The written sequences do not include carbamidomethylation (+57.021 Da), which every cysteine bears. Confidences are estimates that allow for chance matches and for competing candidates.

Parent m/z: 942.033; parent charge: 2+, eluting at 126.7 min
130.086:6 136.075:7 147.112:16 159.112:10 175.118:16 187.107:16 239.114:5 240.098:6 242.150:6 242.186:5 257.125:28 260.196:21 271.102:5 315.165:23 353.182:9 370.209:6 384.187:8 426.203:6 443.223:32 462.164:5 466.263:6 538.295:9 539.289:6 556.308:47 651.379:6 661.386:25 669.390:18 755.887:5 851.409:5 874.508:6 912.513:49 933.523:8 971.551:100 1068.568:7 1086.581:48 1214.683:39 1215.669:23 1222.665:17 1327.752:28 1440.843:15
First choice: SVQQLLKDPNVSNSLIK [very strong]
Molecular formula: C82H143N23O27 | Monoisotopic mass: 1882.0524 Da | Explained intensity: 87% | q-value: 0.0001
Peaks accounted for:
130.086 → y1-NH3
147.112 → y1
159.112 → a2
187.107 → b2
242.150 → internal QL
242.186 → y2-H2O
257.125 → internal QQ
260.196 → y2
315.165 → b3
370.209 → internal QQL
426.203 → b4-NH3
443.223 → b4
538.295 → b5-H2O
539.289 → b5-NH3
556.308 → b5
651.379 → b6-H2O
661.386 → y6
669.390 → b6
755.887 → b14 2+
874.508 → y8
912.513 → b8
933.523 → p-NH3 2+
971.551 → y9
1068.568 → y10-H2O
1086.581 → y10
1214.683 → y11
1222.665 → b11
1327.752 → y12
1440.843 → y13

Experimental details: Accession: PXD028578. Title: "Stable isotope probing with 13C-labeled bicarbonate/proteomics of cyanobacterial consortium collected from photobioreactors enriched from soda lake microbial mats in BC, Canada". Recorded for this sample: organism: cyanobacterial consortium (Candidatus Phormidium alkaliphilum with heterotrophic bacteria); material: cell pellet; treatment: 13C-bicarbonate (2% 13C); setting: stirred photobioreactor, 16:8 h light:dark. The digesting enzyme was trypsin. Fragmentation by HCD; spectra measured on Q Exactive.